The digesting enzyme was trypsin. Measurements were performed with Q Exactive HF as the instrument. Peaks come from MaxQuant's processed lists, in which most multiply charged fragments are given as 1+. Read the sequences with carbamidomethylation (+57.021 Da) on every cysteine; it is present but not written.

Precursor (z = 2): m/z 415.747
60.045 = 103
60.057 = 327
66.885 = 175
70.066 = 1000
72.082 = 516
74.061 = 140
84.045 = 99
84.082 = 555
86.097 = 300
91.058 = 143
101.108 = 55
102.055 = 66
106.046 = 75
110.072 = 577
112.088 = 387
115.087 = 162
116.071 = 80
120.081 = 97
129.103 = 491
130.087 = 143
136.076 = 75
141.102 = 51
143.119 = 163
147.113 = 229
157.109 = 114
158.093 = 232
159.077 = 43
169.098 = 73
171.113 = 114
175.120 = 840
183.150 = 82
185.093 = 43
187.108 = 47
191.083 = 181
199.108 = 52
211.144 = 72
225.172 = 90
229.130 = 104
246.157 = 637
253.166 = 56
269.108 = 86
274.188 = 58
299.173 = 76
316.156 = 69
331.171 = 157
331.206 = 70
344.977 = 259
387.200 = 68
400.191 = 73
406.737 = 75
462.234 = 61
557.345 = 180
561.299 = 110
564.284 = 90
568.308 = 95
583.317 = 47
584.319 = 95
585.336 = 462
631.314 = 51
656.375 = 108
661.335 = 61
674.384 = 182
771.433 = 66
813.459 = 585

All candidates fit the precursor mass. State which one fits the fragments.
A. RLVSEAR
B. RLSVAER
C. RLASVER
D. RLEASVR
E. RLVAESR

Answer: A
Matched b and y ion counts: 7 for A, 4 for B, 4 for C, 5 for D and 5 for E.

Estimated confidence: firm, 99%
Peak labels: 175.120 y1, 246.157 y2, 72.082 imm. V, 585.336 b5, 112.088 imm. R-NH3, 86.097 imm. L/I, 158.093 y1-NH3, 674.384 y6, 557.345 a5, 157.109 y1-H2O, 561.299 y5, 656.375 b6, 229.130 y2-NH3, 60.045 imm. S, 84.045 imm. E-H2O, 568.308 b5-NH3, 406.737 parent-H2O++, 102.055 imm. E, 462.234 y4, 253.166 b2-NH3